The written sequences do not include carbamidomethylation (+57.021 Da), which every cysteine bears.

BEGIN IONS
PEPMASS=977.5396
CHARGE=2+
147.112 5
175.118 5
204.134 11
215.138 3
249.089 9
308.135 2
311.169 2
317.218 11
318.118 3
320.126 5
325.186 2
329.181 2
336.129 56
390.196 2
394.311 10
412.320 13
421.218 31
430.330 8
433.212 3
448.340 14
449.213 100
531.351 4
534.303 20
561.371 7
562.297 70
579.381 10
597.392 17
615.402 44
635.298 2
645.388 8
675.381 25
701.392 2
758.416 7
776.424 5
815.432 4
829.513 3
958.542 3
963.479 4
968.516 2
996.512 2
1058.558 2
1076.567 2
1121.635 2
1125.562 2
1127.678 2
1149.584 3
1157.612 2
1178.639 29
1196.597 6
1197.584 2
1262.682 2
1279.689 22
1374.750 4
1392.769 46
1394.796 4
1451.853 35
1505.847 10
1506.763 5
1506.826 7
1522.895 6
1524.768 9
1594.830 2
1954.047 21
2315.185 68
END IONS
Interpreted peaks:
| m/z | ion |
|---|---|
| 147.112 | y1 +K |
| 204.134 | y2 +G |
| 317.218 | y3 +L |
| 531.351 | y5 +TL |
| 645.388 | y6 +N |
| 829.513 | y8 +AL |
| 1178.639 | y11 +GYE |
| 1279.689 | y12 +T |
| 1392.769 | y13 +L |
| 1505.847 | y14 +I |
| 336.129 | b3 +[Gln->pyro-Glu]-QSH |
| 449.213 | b4 +L |
| 562.297 | b5 +I |
| 675.381 | b6 +L |
| 776.424 | b7 +T |
| 996.512 | b9 +GY |
| 1125.562 | b10 +E |
| 1196.597 | b11 +A |
| 1524.768 | b14 +LNT |
| 1374.750 | y13-H2O |
| 318.118 | b3-H2O |
| 758.416 | b7-H2O |
| 815.432 | b8-H2O |
| 1506.763 | b14-H2O |
| 308.135 | a3 |
| 421.218 | a4 |
| 534.303 | a5 |
| 968.516 | a9 |
| 215.138 | internal LT |
| 311.169 | internal LNT-H2O |
| 329.181 | internal LNT |
Possible sequences:
  [Gln->pyro-Glu]-QSHLILTGYEALNTLLGK (0.99)
Modifications: cyclisation to pyroglutamate on the N-terminus; Elemental formula: C89H144N22O27; Calculated mass: 1953.0571 Da; Cleavages seen: 14 of 17; Species: Caenorhabditis elegans; Measured neutral mass: 1953.065 Da

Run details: Sample origin: Caenorhabditis elegans. Sample conditions: material: whole worm lysate, RNA bait pulldown; time: gravid adult; medium: NGM plates with E. coli HB101. Digested with trypsin. Acquisition was done on Q Exactive. Note that fragments of known charge are reported as if singly charged.